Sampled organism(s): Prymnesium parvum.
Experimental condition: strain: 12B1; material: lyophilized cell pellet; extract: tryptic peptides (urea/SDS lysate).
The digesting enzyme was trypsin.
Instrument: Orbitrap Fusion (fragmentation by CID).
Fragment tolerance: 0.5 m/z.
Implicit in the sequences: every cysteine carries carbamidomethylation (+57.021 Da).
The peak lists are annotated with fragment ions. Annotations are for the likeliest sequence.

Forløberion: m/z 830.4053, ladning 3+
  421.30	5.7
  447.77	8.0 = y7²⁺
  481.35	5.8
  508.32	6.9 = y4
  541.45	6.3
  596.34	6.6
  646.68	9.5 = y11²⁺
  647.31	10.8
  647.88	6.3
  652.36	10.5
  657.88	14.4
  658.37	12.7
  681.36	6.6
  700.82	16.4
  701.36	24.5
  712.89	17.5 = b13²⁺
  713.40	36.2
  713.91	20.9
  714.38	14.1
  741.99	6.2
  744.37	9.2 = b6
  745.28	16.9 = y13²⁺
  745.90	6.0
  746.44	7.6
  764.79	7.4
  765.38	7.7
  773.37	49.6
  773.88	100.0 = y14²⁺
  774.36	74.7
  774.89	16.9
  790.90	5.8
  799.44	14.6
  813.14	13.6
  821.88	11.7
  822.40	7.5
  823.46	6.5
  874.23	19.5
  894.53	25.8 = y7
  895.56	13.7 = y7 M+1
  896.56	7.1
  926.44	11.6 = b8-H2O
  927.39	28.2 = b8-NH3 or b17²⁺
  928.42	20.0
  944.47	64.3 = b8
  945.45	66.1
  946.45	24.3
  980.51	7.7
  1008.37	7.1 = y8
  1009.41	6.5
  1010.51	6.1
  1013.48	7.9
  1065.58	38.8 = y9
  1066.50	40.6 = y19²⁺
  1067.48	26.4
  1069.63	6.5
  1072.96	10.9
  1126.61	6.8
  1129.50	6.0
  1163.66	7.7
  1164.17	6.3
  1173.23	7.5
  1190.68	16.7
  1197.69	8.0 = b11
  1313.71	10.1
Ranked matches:
1) LMNQEQTVGPVNIGNPCEFTIK - 90%
Calculated mass: 2488.2090 Da
Error: -6.0 ppm
Share of listed intensity explained: 37%
Bond coverage: 9 of 21
Protein: NAD-dependent epimerase/dehydratase domain-containing protein (AB1Y20_006443, A0AB34J0P3)
Protein's organism: Prymnesium parvum
Measured neutral mass: 2488.194 Da